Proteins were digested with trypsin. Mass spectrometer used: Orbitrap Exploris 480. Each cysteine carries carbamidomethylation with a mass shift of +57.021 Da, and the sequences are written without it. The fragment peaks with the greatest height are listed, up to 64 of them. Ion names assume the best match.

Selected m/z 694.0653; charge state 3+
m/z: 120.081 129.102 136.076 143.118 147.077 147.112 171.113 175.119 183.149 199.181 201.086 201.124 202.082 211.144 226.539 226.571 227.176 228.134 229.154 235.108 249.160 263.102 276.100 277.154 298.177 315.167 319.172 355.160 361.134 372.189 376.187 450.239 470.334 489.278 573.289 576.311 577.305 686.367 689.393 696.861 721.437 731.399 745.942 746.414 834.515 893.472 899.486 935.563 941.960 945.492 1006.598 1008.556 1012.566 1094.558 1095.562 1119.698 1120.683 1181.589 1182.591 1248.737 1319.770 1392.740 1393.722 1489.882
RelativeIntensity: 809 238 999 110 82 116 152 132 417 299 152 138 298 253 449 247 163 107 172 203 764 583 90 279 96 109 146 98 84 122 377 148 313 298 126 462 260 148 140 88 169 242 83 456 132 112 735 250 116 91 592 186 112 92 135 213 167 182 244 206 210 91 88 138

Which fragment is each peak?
[(147.112, "y1 +K"), (470.334, "y4 +PLL"), (721.437, "y6 +NH"), (834.515, "y7 +I"), (935.563, "y8 +T"), (1006.598, "y9 +A"), (1119.698, "y10 +I"), (1248.737, "y11 +E"), (1319.770, "y12 +A"), (1489.882, "y14 +GL"), (277.154, "b2 +IY"), (129.102, "y1-H2O"), (249.160, "a2"), (315.167, "int(SNI)"), (372.189, "int(SNIG)"), (136.076, "immonium Y")]

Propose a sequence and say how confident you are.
{"IYSNIGLAEIATINHPLLK": "99%"}